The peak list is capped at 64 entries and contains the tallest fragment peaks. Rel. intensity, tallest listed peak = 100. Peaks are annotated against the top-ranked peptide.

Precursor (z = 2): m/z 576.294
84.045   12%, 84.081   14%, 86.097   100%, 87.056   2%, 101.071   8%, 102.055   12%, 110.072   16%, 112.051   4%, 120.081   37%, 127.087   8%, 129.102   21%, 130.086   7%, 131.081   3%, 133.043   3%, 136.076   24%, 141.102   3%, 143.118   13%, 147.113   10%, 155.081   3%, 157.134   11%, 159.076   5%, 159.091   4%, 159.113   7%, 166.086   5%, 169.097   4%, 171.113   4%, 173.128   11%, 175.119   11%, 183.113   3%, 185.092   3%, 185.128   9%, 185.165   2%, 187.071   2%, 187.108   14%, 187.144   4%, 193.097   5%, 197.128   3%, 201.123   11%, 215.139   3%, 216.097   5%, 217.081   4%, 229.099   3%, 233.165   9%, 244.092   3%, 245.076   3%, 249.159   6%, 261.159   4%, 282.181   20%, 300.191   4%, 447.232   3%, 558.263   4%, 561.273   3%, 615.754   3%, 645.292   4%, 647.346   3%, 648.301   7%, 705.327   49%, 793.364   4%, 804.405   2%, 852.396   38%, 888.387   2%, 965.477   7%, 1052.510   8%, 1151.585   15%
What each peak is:
175.119 y1+ +R
447.232 y4+ +GNT
561.273 y5+ +N
648.301 y6+ +S
705.327 y7+ +G
852.396 y8+ +F
965.477 y9+ +L
1052.510 y10+ +S
187.108 b2+ +VS
300.191 b3+ +L
169.097 b2-H2O+
282.181 b3-H2O+
159.113 a2+
1151.585 precursor+
173.128 internal-SL-CO
183.113 internal-SL-H2O
201.123 internal-SL
216.097 internal-NT
233.165 internal-LF-CO
261.159 internal-LF
86.097 Imm-L/I
87.056 Imm-N
120.081 Imm-F
ID: VSLFGSNGNTR (prob. 0.99)
PTMs: none
Molecular formula: C48H78N16O17
Explained intensity: 59%
Backbone bonds with an ion: 8 of 10
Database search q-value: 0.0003
Organism: Mus musculus
Observed mass: 1150.573 Da

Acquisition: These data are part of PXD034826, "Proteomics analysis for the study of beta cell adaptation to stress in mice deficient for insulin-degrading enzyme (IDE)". The sample was sourced from Mus musculus. Experimental condition: strain: NOD; material: pancreatic islets. Enzyme: trypsin. Spectra from timsTOF. Fragment peaks have been charge-reduced to 1+ wherever their charge could be determined.